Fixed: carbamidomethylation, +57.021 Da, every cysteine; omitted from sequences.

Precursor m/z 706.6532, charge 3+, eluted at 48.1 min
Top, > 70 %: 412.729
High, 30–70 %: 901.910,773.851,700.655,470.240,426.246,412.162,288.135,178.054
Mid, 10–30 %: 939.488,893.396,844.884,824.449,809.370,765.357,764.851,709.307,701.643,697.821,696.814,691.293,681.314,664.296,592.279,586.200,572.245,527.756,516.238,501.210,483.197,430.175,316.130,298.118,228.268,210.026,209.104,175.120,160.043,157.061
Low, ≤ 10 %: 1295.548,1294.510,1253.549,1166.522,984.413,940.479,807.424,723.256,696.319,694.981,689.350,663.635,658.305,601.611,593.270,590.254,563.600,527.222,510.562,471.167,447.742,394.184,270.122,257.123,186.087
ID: EWNAAHPEEDDGGQRPPGR [99%]
Modified residues: none | Formula: C88H128N30O32 | Calculated monoisotopic mass: 2116.9311 Da | Mass error: +3.2 ppm | Bond coverage: 12 of 18 | Measured neutral mass: 2116.938 Da | Order taken from the database: P7-E8, G12-R15, P16-G18
Identified fragments:
- y1, 175.120
- y4, 426.246
- y8, 824.449
- y8++, 412.729
- y9, 939.488
- y9++, 470.240
- y10++, 527.756
- y11++, 592.279
- y14++, 773.851
- y15++, 809.370
- y16++, 844.884
- y16+++, 563.600
- y17++, 901.910
- y17+++, 601.611
- y18+++, 663.635
- b2, 316.130
- b3, 430.175
- b4, 501.210
- b5, 572.245
- b6, 709.307
- b11, 1294.510
- y8-NH3, 807.424
- y11-NH3, 1166.522
- y12-NH3, 1295.548
- y13-H2O++, 696.319
- y13-NH3++, 696.814
- y14-H2O++, 764.851
- y17-NH3++, 893.396
- b2-H2O, 298.118
- b3-H2O, 412.162
- b4-H2O, 483.197
- b6-H2O, 691.293
- a2, 288.135
- a6, 681.314
- parent-H2O+++, 700.655
- internal NA, 186.087
- internal AH, 209.104
- internal NAA, 257.123
- internal NAAH, 394.184
- internal PEEDD, 586.200
- y14-H2O++ isotope, 765.357

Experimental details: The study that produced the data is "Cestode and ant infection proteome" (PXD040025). Taxonomy: Temnothorax nylanderi. Protein cleavage by trypsin. Instrument used: Q Exactive HF. Fragmentation used: HCD.